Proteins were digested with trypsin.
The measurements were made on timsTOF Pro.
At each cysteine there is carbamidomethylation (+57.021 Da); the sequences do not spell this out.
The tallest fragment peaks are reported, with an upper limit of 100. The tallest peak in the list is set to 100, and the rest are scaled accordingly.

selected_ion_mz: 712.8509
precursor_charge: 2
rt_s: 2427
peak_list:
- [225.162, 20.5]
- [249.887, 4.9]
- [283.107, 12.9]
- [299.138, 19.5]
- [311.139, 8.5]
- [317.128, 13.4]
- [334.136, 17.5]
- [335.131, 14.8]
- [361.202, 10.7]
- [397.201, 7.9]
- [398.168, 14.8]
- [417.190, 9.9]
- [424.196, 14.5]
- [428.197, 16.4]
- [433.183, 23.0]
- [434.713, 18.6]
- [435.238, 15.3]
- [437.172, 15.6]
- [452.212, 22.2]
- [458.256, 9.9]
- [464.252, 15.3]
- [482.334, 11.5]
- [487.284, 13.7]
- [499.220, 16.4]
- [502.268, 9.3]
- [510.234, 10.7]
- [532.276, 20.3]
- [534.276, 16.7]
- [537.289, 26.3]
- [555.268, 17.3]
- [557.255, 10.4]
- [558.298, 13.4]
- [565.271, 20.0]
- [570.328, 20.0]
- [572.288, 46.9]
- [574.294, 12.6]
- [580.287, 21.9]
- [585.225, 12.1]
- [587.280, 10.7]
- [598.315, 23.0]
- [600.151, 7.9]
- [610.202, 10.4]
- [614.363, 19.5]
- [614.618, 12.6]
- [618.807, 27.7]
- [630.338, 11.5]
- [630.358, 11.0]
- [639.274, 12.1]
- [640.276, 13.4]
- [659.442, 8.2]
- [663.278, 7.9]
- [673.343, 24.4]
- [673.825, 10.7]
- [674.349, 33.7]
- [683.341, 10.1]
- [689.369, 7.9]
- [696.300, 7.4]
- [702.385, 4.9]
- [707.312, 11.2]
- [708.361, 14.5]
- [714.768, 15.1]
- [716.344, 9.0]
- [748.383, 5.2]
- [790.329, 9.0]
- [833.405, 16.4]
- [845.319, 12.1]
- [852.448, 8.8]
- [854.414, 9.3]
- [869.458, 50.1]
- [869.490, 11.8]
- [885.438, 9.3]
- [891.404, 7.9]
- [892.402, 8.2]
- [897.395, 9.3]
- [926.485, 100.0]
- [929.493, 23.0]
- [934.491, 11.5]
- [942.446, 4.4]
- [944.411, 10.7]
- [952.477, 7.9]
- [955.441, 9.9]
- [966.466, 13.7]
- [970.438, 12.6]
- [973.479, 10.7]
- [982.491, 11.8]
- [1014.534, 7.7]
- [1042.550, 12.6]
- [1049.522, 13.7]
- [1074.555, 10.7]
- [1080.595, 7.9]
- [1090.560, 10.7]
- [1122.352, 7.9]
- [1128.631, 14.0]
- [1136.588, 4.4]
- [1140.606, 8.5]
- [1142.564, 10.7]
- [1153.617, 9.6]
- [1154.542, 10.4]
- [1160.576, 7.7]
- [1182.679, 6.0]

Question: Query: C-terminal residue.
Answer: Arginine, written R.

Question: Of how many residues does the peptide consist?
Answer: It has 12 residues.

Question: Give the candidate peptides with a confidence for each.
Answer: TSYFGPVTNPWR
Probability correct: 0.99

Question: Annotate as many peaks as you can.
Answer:
926.485 → y8
869.458 → y7
572.288 → y4
618.807 → y10²⁺
537.289 → y9²⁺
673.343 → y5
334.136 → b3-H2O
555.268 → y4-NH3
499.220 → b4
435.238 → y7²⁺
361.202 → y2
458.256 → y3
852.448 → y7-NH3

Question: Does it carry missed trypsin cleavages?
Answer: Zero missed sites.

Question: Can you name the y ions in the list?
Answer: y2, y3, y4, y5, y7, y8, y9 and y10.

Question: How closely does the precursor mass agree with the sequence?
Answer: Compared with the calculated m/z (712.8515), the error amounts to -0.8 ppm.